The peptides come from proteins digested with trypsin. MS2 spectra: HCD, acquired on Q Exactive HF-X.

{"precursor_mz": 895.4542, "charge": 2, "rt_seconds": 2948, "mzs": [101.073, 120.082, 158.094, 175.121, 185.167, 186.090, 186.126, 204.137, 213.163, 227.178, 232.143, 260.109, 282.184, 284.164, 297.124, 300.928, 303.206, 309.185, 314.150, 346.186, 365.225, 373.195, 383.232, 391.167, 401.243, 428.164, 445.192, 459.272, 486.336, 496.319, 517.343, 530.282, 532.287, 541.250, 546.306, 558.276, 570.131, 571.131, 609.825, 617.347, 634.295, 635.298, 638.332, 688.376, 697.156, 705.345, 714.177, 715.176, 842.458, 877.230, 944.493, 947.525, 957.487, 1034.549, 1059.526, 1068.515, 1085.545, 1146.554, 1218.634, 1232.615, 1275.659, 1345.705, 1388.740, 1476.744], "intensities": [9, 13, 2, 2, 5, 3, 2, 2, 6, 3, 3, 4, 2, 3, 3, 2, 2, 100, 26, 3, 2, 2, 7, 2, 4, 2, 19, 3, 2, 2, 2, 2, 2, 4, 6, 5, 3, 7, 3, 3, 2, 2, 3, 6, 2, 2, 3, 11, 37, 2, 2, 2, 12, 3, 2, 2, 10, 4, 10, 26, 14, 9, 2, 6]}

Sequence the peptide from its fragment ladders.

The precursor is at m/z 895.4542, its charge is 2+, and its neutral mass is 1788.894 Da.

y series, C-terminal residue first, counted from water plus a proton (19.018):
y1 175.121: +156.103 = R
y2 232.143: +57.022 = G
y3 346.186: +114.043 = N
y4 459.272: +113.086 = L/I
y5 546.306: +87.034 = S
y6 617.347: +71.041 = A
y8 842.458: +225.111 = a gap (could be P + Q, in either order)
y9 957.487: +115.029 = D
y10 1085.545: +128.058 = Q
y11 1232.615: +147.070 = F
y12 1345.705: +113.090 = L/I
y13 1476.744: +131.039 = M
Last y -> MH+ (whole peptide): 313.16 = a gap, left open

For the b series, read from the N-terminus and start from a proton (1.007):
b2 186.090: +185.083 = a gap (could be A + N, or G + Q, in either order)
b3 314.150: +128.060 = Q
b4 445.192: +131.042 = M
b5 558.276: +113.084 = L/I
b6 705.345: +147.069 = F

Together the steps give [185.083 Da]QMLFQD[225.111 Da]ASLNGR, with each open stretch written as its mass. Any L could be I.

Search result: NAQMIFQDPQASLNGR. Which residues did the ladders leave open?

Gap 185.083 -> NA (185.080)
Gap 225.111 -> PQ (225.111)
The whole peptide comes to 1788.858 Da, against 1788.894 measured.

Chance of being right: 0.90
Fragment assignments:
101.073	Q immonium
120.082	F immonium
158.094	a2
175.121	y1
186.090	b2
232.143	y2
260.109	internal QM
297.124	b3-NH3
314.150	b3
346.186	y3
373.195	internal QMI
391.167	internal FQD
428.164	b4-NH3
445.192	b4
459.272	y4
530.282	a5
541.250	b5-NH3
546.306	y5
558.276	b5
617.347	y6
705.345	b6
842.458	y8
957.487	y9
1068.515	y10-NH3
1085.545	y10
1232.615	y11
1345.705	y12
1476.744	y13